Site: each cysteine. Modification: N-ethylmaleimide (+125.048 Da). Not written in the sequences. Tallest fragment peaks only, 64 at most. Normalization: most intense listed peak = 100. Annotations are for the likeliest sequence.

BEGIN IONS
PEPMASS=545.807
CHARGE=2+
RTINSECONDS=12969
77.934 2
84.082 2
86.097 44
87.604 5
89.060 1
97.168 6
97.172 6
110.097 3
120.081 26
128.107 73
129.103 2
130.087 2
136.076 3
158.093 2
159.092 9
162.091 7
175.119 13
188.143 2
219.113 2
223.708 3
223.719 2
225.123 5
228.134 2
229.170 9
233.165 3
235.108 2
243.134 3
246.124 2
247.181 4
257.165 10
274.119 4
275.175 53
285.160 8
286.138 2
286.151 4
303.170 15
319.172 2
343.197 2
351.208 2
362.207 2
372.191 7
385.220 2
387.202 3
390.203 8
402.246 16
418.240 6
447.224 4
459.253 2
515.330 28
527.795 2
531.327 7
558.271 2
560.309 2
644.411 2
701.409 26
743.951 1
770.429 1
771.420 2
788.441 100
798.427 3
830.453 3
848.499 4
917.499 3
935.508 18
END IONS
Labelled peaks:
* 175.119 = y1
* 402.246 = y3
* 515.330 = y4
* 701.409 = y5
* 351.208 = y5^2+
* 935.508 = y7
* 303.170 = b2
* 390.203 = b3
* 788.441 = b6
* 158.093 = y1-17
* 286.151 = y2-17
* 385.220 = y3-17
* 771.420 = y6-17
* 917.499 = y7-18
* 459.253 = y7-18^2+
* 285.160 = b2-18
* 372.191 = b3-18
* 558.271 = b4-18
* 770.429 = b6-18
* 128.107 = a1
* 275.175 = a2
* 362.207 = a3
* 228.134 = int(VQ)
* 235.108 = int(FS)
* 246.124 = int(SW-28)
* 274.119 = int(SW)
* 387.202 = int(SWL)
* 86.097 = immonium L/I
* 120.081 = immonium F
* 159.092 = immonium W
Candidate: [Acetyl]-LFSWLVQR (more likely than not)
Precursor neutral mass: 1089.599 Da

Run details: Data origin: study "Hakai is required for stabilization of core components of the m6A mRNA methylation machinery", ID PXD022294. In terms of species, the sample is from Drosophila melanogaster. Sample details: strain: S2R+; material: cells; genotype: control knockdown (lacZ dsRNA). Protein digestion was performed with trypsin. Fragmentation was carried out by HCD, with Q Exactive Plus as the instrument.